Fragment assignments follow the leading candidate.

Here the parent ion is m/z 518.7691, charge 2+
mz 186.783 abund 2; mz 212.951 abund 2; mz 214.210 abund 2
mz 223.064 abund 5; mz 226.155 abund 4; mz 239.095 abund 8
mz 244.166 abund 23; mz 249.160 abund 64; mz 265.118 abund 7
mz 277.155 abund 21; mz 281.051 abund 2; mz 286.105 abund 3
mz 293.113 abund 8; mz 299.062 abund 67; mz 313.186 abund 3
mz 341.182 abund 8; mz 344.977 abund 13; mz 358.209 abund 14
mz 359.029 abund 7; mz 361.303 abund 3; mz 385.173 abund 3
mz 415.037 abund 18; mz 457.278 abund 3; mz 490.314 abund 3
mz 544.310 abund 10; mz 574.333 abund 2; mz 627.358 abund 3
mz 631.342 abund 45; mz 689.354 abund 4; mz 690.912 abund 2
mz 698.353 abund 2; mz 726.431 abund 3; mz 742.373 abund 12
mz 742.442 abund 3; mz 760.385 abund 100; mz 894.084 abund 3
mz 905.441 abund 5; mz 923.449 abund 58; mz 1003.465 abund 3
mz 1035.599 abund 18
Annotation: y7 = 760.385, a2 = 249.160, y8 = 923.449, y6 = 631.342, y2 = 244.166, b2 = 277.155, y3 = 358.209, y7-H2O = 742.373, y5 = 544.310, y3-NH3 = 341.182, internal YE = 293.113, internal YE-CO = 265.118, y8-H2O = 905.441, y2-H2O = 226.155, y4 = 457.278
Peptide: IYESSVNPK, probability 99%
Modified residues: none | Molecular formula: C46H73N11O16 | Theoretical neutral mass: 1035.5237 Da | Explained intensity: 68% | Bond coverage: 7 of 8 | Organism: Saccharomyces cerevisiae

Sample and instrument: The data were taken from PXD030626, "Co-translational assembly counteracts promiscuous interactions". Organism(s): Saccharomyces cerevisiae. Conditions of this sample: material: affinity pull-down eluate. The peptides come from proteins digested with trypsin. Spectra from Orbitrap Fusion Lumos. Fragment peaks have been charge-reduced to 1+ wherever their charge could be determined.